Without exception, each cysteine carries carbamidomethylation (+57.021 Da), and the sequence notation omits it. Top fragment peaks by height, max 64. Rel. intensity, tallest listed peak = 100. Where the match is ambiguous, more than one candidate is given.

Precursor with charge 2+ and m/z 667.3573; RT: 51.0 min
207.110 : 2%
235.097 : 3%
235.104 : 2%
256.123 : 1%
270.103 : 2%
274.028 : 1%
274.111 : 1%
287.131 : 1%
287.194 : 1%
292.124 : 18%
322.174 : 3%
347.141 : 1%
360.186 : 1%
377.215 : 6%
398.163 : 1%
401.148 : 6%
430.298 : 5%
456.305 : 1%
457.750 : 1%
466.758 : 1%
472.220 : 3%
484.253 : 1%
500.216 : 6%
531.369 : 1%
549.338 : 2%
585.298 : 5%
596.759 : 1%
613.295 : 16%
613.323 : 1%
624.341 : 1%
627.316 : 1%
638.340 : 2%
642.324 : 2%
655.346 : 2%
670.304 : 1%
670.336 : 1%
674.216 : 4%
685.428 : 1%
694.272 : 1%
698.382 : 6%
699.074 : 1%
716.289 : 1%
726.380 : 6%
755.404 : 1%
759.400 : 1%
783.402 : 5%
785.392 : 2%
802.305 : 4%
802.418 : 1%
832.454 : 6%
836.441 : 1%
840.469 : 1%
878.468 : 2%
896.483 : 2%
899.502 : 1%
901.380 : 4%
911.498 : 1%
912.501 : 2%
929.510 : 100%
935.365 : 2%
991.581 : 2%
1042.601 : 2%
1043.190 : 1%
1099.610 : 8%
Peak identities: 207.110 = a2 | 235.104 = b2 | 292.124 = b3 | 401.148 = internal PGDM | 430.298 = y4 | 484.253 = b5-18 | 500.216 = internal PGDMV | 613.295 = internal PGDMVL | 832.454 = y8 | 911.498 = y9-18 | 912.501 = y9-17 | 929.510 = y9 | 1042.601 = y10 | 1099.610 = y11
Call: SFGLPGDMVLLGK (confidence 0.90)
PTMs: none; Elemental formula: C61H100N14O17S; Calculated mass: 1332.7112 Da; Explained intensity: 63%; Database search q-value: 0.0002; Species: Mus musculus; Measured neutral mass: 1332.700 Da; Order not shown by the fragments: S1-F2, G6-V9, L10-K13

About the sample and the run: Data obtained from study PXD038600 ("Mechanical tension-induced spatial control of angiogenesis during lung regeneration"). Taxonomy: Mus musculus. Sample conditions: strain: C57BL/6; material: lung; extract: extracellular matrix. Digestion of the proteins employed trypsin. Run on Q Exactive HF.